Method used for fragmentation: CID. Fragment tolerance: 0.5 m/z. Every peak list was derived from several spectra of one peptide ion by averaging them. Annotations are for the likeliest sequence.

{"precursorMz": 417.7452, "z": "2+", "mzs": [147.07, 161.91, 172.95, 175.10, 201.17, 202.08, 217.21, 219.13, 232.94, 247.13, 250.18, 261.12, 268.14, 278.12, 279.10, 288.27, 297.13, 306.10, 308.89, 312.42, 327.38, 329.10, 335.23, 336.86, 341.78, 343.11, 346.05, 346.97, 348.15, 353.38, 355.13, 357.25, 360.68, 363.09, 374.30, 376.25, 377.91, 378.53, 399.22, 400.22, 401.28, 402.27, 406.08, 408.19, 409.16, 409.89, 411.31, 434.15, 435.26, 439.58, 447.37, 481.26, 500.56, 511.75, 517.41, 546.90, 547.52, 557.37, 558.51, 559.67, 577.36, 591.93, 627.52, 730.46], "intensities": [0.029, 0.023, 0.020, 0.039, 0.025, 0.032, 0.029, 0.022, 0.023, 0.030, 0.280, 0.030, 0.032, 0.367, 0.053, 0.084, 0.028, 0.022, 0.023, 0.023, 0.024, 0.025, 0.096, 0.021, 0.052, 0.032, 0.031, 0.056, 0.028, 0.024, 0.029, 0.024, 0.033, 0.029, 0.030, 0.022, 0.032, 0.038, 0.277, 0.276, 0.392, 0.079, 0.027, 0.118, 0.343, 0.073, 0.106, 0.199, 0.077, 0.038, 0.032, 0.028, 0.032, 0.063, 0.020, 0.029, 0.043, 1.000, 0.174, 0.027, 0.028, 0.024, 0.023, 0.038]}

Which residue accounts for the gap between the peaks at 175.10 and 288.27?
They sit 113.17 apart, and that matches leucine or isoleucine (L/I) (residue mass 113.08).

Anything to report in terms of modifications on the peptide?
No, none to report.

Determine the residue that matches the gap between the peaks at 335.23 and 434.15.
Delta = 98.92; match: valine (V) (residue mass 99.07).

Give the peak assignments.
175.10 y1; 288.27 y2; 401.28 y3; 557.37 y5; 278.12 b2; 335.23 b3; 434.15 b4; 261.12 b2-NH3; 250.18 a2; 409.16 prec-H2O++; 402.27 y3 13C; 435.26 b4 13C; 558.51 y5 13C

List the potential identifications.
{"NYGVLLR": "high"}

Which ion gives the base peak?
The ion y5 gives the peak at m/z 557.37; it corresponds to the last 5 residues (GVLLR), charge 1+.

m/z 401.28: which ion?
m/z 401.28 is identified as y3, representing the last 3 residues (LLR), charge 1+.

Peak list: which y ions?
y1, y2, y3 and y5.

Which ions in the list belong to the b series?
b2, b3 and b4.